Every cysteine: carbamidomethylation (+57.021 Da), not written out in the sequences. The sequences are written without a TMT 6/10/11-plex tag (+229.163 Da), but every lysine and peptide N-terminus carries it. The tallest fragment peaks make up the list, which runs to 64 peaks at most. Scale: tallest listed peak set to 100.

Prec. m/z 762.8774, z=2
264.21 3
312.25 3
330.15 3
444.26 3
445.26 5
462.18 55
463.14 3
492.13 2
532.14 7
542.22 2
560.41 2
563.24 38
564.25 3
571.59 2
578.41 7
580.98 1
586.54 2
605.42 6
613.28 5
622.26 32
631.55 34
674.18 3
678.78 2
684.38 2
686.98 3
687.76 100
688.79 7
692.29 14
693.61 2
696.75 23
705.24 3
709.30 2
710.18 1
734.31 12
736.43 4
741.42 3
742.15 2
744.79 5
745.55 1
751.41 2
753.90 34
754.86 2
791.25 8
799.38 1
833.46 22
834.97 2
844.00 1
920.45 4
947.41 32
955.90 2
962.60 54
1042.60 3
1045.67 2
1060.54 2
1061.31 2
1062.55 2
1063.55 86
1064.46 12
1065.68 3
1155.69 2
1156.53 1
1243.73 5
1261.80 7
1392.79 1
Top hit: DFIEVETPTMN
Probability: 0.99
Modifications: only the fixed ones
Formula: C64[13C]4H106N13[15N]O23S
Calculated monoisotopic mass: 1523.7381 Da
Precursor error: +1.4 ppm
Intensity explained: 54%
Bonds covered: 7 of 10
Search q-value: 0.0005
Peptide ends: one end was not made by the enzyme
Annotation:
264.21 3 y2
312.25 3 unknown
330.15 3 unknown
444.26 3 y4-H2O
445.26 5 y4-NH3
462.18 55 y4
463.14 3 y4 isotope
492.13 2 unknown
532.14 7 unknown
542.22 2 unknown
560.41 2 unknown
563.24 38 y5
564.25 3 y5 isotope
571.59 2 unknown
578.41 7 unknown
580.98 1 unknown
586.54 2 unknown
605.42 6 b3
613.28 5 unknown
622.26 32 unknown
631.55 34 unknown
674.18 3 unknown
678.78 2 unknown
684.38 2 unknown
686.98 3 unknown
687.76 100 unknown
688.79 7 unknown
692.29 14 y6
693.61 2 unknown
696.75 23 unknown
705.24 3 unknown
709.30 2 unknown
710.18 1 unknown
734.31 12 b4
736.43 4 unknown
741.42 3 unknown
742.15 2 unknown
744.79 5 unknown
745.55 1 unknown
751.41 2 unknown
753.90 34 parent-H2O++
754.86 2 unknown
791.25 8 y7
799.38 1 unknown
833.46 22 b5
834.97 2 unknown
844.00 1 unknown
920.45 4 y8
947.41 32 unknown
955.90 2 unknown
962.60 54 b6
1042.60 3 unknown
1045.67 2 unknown
1060.54 2 unknown
1061.31 2 unknown
1062.55 2 unknown
1063.55 86 b7
1064.46 12 b7 isotope
1065.68 3 unknown
1155.69 2 unknown
1156.53 1 unknown
1243.73 5 b9-H2O
1261.80 7 b9
1392.79 1 b10

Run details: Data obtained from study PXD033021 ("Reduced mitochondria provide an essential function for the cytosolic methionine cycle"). This one is from Paratrimastix pyriformis. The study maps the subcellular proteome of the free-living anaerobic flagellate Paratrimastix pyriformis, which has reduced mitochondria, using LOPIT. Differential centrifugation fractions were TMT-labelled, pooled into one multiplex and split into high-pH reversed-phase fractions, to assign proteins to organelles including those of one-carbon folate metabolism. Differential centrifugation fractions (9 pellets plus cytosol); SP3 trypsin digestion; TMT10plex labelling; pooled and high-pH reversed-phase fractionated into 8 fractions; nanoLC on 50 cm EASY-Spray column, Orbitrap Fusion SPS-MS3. The sample: material: cells; tmt channels: differential centrifugation subcellular fractions (LOPIT). Digestion: trypsin. Mass spectrometer: Orbitrap Fusion. Fragmentation method: CID. Fragment m/z values are accurate only to about 0.5.